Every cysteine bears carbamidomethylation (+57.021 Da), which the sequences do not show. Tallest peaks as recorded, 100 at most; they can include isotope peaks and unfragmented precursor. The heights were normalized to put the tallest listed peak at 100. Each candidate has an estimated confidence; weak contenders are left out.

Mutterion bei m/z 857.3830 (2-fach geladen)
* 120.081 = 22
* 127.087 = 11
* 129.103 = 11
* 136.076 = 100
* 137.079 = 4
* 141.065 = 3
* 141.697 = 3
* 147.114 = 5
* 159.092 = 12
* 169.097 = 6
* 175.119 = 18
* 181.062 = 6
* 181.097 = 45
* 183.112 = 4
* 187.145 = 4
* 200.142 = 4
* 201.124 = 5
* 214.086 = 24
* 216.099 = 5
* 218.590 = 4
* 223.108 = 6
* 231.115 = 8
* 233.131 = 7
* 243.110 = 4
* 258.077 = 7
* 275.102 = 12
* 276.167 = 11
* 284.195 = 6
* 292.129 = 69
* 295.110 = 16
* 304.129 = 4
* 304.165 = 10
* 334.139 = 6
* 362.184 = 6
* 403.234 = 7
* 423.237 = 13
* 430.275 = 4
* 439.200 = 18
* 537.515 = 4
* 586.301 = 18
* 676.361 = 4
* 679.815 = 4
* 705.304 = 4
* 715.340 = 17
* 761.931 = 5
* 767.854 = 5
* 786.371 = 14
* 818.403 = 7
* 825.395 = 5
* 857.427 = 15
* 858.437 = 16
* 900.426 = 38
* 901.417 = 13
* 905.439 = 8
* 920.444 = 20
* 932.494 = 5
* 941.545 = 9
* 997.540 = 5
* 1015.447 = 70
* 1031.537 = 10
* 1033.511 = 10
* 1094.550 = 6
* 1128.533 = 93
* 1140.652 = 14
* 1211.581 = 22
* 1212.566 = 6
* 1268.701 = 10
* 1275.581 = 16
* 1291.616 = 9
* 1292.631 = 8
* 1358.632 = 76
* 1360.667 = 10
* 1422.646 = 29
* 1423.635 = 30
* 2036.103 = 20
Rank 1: YQFM[Oxidation]LDNAEYFTR (99%)
Mass error: +0.6 ppm
Bonds covered: 11 of 12
Observed mass: 1712.751 Da
Peak labels: 136.076 = imm Y; 1128.533 = y9+; 1015.447 = y8+; 292.129 = b2+; 900.426 = y7+; 1422.646 = y11+; 1211.581 = y10-CH4SO+; 120.081 = imm F; 175.119 = y1+; 439.200 = b3+; 586.301 = y4+; 715.340 = y5+; 295.110 = int. FM[Oxidation]; 1275.581 = y10+; 786.371 = y6+; 423.237 = y3+; 275.102 = b2-NH3+; 276.167 = y2+; 137.079 = imm Y M+1

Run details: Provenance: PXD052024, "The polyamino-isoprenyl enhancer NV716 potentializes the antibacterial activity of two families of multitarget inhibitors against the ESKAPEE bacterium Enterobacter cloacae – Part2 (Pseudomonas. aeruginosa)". Taxon: Pseudomonas aeruginosa BWHPSA046. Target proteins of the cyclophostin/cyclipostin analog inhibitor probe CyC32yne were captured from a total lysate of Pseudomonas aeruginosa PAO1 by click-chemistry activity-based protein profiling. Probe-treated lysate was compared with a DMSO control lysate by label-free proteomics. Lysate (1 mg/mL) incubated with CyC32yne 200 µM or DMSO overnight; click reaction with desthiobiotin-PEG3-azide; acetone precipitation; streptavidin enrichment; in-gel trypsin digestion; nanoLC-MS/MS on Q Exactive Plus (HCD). Sample conditions: strain: PAO1; material: total cell lysate; extract: streptavidin enrichment of desthiobiotin-clicked proteins. The proteins had been digested by trypsin. MS/MS acquired on Q Exactive Plus. Fragment m/z values are singly charged equivalents where a charge could be assigned, and as recorded otherwise.